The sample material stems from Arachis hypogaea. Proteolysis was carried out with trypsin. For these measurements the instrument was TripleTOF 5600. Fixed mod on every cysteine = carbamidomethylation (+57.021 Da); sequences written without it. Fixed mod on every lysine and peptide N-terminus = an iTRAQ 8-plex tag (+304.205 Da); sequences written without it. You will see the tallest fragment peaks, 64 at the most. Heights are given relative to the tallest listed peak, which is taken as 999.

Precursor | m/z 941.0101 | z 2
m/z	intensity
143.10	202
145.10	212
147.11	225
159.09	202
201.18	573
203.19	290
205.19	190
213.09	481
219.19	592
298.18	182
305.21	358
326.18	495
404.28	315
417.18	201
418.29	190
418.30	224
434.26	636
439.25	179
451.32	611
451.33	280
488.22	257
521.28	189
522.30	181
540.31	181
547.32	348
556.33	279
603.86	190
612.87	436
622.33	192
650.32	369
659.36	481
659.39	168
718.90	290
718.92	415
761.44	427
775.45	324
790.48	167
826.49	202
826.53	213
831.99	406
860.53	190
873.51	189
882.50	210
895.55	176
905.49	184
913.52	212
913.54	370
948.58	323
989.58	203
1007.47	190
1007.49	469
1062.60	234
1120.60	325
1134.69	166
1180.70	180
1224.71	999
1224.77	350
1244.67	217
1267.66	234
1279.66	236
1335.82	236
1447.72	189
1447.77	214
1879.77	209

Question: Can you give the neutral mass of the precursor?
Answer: It comes to 1880.006 Da, via (m/z − 1.00728) × 2.

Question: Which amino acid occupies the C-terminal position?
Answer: Lysine, symbol K.

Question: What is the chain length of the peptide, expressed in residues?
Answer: Number of residues: 10.

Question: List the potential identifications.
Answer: ESEIEDLFYK
Confidence: 99%

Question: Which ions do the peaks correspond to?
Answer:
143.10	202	unknown
145.10	212	unknown
147.11	225	unknown
159.09	202	unknown
201.18	573	unknown
203.19	290	unknown
205.19	190	unknown
213.09	481	unknown
219.19	592	unknown
298.18	182	unknown
305.21	358	tag ion
326.18	495	unknown
404.28	315	unknown
417.18	201	unknown
418.29	190	unknown
418.30	224	unknown
434.26	636	b(1)
439.25	179	unknown
451.32	611	y(1)
451.33	280	unknown
488.22	257	unknown
521.28	189	b(2)
522.30	181	unknown
540.31	181	unknown
547.32	348	unknown
556.33	279	unknown
603.86	190	unknown
612.87	436	unknown
622.33	192	a(3)
650.32	369	b(3)
659.36	481	unknown
659.39	168	unknown
718.90	290	unknown
718.92	415	unknown
761.44	427	y(3)
775.45	324	unknown
790.48	167	unknown
826.49	202	unknown
826.53	213	unknown
831.99	406	unknown
860.53	190	unknown
873.51	189	unknown
882.50	210	unknown
895.55	176	unknown
905.49	184	unknown
913.52	212	unknown
913.54	370	unknown
948.58	323	unknown
989.58	203	y(5)
1007.47	190	unknown
1007.49	469	b(6)
1062.60	234	unknown
1120.60	325	unknown
1134.69	166	unknown
1180.70	180	unknown
1224.71	999	unknown
1224.77	350	unknown
1244.67	217	unknown
1267.66	234	unknown
1279.66	236	unknown
1335.82	236	unknown
1447.72	189	unknown
1447.77	214	y(9)
1879.77	209	unknown

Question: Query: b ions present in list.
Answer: b1, b2, b3 and b6.

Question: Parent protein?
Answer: RRM domain-containing protein (Ahy_B10g103849, A0A444X486), residues 20 to 29 (shared; other genes: 1).